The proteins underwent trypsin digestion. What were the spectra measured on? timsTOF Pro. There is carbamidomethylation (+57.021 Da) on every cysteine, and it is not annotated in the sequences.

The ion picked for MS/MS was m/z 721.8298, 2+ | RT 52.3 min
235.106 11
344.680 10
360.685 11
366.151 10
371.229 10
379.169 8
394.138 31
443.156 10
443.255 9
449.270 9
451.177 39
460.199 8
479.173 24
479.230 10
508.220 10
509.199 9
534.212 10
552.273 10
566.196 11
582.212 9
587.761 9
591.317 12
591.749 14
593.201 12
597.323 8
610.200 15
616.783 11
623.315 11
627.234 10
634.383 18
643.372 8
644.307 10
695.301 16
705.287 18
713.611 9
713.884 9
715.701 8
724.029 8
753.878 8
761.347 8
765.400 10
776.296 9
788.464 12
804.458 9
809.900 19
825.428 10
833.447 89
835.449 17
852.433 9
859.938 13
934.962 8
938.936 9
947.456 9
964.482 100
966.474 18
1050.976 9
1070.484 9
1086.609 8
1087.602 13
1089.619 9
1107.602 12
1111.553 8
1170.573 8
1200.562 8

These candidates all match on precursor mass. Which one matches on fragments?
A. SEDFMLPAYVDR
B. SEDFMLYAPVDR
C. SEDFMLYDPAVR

Candidate A, SEDFMLPAYVDR. Ion types: b and y; matched: 7 for A, 5 for B and 5 for C.

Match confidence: 0.99
Assigned peaks: 360.685 y6++ | 394.138 int DFM | 451.177 a4 | 479.173 b4 | 552.273 y4 | 623.315 y5 | 705.287 b6-H2O | 833.447 y7 | 947.456 y8-NH3 | 964.482 y8 | 1111.553 y9